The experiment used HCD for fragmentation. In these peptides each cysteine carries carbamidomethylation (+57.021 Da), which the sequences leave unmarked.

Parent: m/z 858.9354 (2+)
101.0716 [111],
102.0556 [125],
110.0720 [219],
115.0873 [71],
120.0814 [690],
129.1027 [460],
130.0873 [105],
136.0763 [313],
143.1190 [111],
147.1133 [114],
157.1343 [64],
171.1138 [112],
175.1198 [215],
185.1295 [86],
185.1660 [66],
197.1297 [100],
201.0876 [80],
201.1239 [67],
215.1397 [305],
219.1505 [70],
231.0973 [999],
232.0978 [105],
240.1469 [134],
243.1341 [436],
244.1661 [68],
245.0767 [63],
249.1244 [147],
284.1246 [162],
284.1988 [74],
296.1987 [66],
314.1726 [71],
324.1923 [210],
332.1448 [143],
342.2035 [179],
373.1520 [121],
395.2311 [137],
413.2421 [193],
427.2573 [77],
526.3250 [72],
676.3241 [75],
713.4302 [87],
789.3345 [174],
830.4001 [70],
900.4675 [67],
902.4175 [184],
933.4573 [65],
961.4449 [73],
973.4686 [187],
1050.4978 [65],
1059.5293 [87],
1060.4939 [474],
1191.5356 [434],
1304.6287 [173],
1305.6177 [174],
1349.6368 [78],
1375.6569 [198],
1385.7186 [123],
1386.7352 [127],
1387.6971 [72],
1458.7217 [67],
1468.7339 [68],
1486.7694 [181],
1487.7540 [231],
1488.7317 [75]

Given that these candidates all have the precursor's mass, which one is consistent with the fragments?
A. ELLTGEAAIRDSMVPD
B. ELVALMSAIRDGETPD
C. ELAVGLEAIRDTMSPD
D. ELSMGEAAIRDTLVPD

B

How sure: 99%
Peak labels: a1 (102.0556), internal VA-CO (143.1190), internal AL-CO (157.1343), internal VA (171.1138), internal AL (185.1295), a2 (215.1397), y2 (231.0973), b2 (243.1341), internal LVA (284.1988), b3-H2O (324.1923), y3 (332.1448), b3 (342.2035), b4-H2O (395.2311), b4 (413.2421), b5 (526.3250), y7 (789.3345), y8 (902.4175), y9 (973.4686), y10 (1060.4939), y11 (1191.5356), y12 (1304.6287), y13 (1375.6569), b13 (1385.7186), b14-H2O (1468.7339), b14 (1486.7694)